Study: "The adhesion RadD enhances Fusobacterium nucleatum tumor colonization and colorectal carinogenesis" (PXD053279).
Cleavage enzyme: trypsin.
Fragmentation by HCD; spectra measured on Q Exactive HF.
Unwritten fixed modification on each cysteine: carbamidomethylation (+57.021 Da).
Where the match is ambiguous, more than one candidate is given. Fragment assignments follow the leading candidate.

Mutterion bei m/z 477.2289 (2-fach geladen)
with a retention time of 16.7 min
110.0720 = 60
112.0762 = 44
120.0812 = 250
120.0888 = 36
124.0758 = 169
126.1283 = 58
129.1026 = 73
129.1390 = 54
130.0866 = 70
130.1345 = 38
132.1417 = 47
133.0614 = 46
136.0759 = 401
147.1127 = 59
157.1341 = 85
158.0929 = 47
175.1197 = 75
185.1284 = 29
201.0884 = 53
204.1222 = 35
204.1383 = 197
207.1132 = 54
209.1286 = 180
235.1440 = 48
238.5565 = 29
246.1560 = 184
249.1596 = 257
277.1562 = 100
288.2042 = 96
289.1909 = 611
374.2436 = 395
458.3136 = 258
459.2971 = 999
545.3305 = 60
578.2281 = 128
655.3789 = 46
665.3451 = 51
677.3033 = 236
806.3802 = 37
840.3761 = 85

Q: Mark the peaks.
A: 136.0759 [Imm-Y], 158.0929 [y1-NH3], 175.1197 [y1], 246.1560 [y2], 249.1596 [a2], 277.1562 [b2], 578.2281 [y5], 677.3033 [y6], 840.3761 [y7]

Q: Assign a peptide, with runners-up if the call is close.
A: IYVCGDAR
ID confidence: 0.98
Next best: nothing close